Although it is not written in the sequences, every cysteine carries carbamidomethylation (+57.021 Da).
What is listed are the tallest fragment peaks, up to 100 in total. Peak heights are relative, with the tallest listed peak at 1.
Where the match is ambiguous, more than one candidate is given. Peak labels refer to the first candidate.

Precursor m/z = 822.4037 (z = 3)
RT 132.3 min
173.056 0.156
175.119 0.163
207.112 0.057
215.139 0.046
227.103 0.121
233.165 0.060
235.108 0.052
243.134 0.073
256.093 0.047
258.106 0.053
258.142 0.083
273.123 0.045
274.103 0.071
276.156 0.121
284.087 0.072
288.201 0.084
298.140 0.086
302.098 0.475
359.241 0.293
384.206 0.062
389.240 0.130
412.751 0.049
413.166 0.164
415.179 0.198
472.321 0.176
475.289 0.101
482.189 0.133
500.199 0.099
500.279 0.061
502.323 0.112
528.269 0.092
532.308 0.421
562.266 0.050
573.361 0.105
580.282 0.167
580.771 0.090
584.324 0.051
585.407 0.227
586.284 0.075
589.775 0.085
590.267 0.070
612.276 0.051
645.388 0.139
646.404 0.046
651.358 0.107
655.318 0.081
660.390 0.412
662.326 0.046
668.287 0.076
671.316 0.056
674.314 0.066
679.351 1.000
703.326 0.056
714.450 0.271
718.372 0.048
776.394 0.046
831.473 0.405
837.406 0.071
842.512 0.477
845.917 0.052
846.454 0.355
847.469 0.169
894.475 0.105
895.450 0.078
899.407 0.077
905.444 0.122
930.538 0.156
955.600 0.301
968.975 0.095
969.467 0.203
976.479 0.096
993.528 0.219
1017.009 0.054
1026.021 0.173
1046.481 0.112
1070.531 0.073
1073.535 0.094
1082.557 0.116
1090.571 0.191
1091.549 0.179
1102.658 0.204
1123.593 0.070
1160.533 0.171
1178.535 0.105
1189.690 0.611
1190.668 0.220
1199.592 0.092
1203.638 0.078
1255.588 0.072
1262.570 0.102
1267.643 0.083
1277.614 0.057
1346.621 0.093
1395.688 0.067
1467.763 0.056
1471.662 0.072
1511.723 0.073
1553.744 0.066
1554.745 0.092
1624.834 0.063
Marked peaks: y5-17^2 at 258.142, y4 at 475.289, y5 at 532.308, b7 at 586.284, y6 at 645.388, y7 at 831.473, b10 at 899.407, y8 at 930.538, b11 at 1046.481, y9-17 at 1073.535, y9 at 1090.571, y10 at 1203.638, b13 at 1262.570
Putative peptide: AAEGGLSSPEFSELCVWLGSQIK
Certainty: 90%
Could also be: none in contention
Theoretical neutral mass: 2464.1944 Da
Error: -2.1 ppm
Bonds covered: 10 of 22
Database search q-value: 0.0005

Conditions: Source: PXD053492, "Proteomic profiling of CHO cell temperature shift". The sample analysed here came from Cricetulus griseus. Sample conditions: strain: CHO-K1 (monoclonal antibody producing); material: cells; medium: SFM-II; treatment: 37 °C (no shift). Enzyme: trypsin. The spectra come from Orbitrap Eclipse, and fragmentation was by HCD.